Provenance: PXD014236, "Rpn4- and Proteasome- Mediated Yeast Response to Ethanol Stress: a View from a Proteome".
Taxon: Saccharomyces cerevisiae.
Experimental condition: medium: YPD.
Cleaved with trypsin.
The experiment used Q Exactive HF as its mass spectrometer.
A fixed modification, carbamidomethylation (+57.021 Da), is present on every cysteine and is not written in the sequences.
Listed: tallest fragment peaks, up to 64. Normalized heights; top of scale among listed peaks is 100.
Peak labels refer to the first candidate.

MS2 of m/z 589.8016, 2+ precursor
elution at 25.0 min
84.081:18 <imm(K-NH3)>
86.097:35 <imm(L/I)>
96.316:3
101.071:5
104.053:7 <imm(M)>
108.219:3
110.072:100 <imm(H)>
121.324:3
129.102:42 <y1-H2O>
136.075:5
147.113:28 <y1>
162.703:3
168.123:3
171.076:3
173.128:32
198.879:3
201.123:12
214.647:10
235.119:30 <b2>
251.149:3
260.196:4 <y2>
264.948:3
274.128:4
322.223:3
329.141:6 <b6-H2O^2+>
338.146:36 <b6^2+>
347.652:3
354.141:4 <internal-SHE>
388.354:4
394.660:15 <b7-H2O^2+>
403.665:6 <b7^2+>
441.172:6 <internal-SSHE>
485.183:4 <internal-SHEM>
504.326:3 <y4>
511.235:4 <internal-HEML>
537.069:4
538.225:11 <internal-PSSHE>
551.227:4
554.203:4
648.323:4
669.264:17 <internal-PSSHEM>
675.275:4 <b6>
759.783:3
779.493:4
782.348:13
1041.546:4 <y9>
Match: HPSSHEMLIK
P(correct): 0.95
PTMs: none
Elemental formula: C51H83N15O15S
Matched intensity: 73%
Species: Saccharomyces cerevisiae
Cleavage: one end was not made by the enzyme